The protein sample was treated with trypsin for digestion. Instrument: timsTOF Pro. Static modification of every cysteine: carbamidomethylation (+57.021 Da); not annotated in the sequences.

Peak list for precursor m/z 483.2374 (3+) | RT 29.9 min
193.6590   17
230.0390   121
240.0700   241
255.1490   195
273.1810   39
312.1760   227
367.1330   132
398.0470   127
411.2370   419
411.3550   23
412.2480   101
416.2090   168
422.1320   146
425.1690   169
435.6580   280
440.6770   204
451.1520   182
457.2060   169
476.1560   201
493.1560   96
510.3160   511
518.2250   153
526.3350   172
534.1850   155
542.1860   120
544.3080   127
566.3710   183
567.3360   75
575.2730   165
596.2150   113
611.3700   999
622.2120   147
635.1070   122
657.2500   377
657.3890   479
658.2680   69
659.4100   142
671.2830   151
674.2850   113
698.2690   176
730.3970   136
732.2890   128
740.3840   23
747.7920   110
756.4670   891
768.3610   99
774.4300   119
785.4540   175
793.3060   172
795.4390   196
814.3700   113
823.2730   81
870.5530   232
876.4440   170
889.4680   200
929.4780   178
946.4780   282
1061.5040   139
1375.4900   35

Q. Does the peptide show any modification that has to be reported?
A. No modification to report.

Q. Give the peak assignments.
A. y5 = 611.37, y4 = 510.32, y8 = 946.48, y2 = 312.18, y7 = 889.47, y9 = 1061.50, y6 = 774.43, b6 = 674.29

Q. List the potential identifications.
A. {"WLSDGDYTVVHR": "confident, 99%"}